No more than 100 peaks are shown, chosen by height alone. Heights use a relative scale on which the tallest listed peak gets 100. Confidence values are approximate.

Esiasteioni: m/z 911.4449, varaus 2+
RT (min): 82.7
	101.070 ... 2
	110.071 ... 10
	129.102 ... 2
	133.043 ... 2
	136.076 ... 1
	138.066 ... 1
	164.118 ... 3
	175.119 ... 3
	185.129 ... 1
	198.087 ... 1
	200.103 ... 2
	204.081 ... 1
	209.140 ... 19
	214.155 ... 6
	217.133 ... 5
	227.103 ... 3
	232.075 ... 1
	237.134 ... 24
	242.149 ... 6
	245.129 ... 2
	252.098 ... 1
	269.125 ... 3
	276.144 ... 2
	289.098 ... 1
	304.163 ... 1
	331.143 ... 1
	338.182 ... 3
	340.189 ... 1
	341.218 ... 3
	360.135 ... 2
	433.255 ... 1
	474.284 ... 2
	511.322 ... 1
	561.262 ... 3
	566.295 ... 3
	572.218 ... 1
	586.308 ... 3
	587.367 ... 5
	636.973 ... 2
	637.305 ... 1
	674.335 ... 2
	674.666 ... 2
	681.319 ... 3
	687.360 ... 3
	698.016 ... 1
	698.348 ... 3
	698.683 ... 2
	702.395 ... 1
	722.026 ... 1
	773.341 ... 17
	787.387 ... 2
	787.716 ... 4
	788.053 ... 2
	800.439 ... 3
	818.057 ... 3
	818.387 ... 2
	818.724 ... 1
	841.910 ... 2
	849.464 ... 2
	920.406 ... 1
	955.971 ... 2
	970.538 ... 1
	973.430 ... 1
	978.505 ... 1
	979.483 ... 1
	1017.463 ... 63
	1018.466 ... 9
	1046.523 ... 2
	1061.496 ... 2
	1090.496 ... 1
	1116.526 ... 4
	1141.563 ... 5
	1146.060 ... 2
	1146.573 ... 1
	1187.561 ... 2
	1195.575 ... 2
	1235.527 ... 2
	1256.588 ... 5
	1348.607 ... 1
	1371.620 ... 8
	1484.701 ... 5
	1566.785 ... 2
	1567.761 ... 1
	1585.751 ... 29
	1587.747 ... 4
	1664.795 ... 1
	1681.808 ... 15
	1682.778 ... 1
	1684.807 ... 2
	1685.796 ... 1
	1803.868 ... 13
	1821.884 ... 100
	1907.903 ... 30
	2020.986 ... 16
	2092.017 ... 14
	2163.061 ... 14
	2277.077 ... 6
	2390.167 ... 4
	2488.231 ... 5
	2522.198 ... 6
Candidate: HVTIDDYEFDIWIR, 99%
Formula: C85H120N20O25; Theoretical neutral mass: 1820.8733 Da; Error: +1.0 ppm; Cleavages seen: 12 of 13; From protein: MIP05510p (CG12973, Q9VP43); Observed mass: 1820.875 Da
Peak annotations: y1 175.119, y3 474.284, y4 587.367, y5 702.395, y6 849.464, y7 978.505, y8 1141.563, y9 1256.588, y10 1371.620, y11 1484.701, y12 1585.751, y13 1684.807, b2 237.134, b3 338.182, b5 566.295, b6 681.319, b8 973.430, b10 1235.527, b11 1348.607, y12-H2O 1567.761, b4-H2O 433.255, a2 209.140, parent 1821.884, imm. H 110.071, imm. Y 136.076
Looks chimeric with: KLVELILHM[+15.9949]DDDQDPELAAQC[+57.0215]AVPFPDQEER, charge 4, m/z 910.18; its peaks: y2 304.163, y4 561.262, y6 773.341, y7 920.406, y8 1017.463, y9 1116.526, y10 1187.561, b13 1566.785, b14 1681.808, b16 1907.903, b17 2020.986, b18 2092.017, b19 2163.061, b22 2522.198

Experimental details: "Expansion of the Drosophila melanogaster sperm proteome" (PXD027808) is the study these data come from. The specimen is from Drosophila melanogaster. Proteomic analysis of sperm isolated from seminal vesicles of Drosophila melanogaster males to expand the sperm proteome. Sperm came from 7-day-old virgin and mated males, about 300 males pooled per replicate, with two biological replicates per condition planned. Sperm in LDS buffer with reducing agent, 1D SDS-PAGE, in-gel trypsin digestion; nano C18 EASY-spray column, 120 min acetonitrile gradient; Q Exactive, data-dependent Top 20 MS/MS. Experimental condition: strain: w1118; material: sperm from seminal vesicles; time: 7 days old; medium: cornmeal medium. The peptides come from proteins digested with trypsin. The experiment used Q Exactive as its mass spectrometer.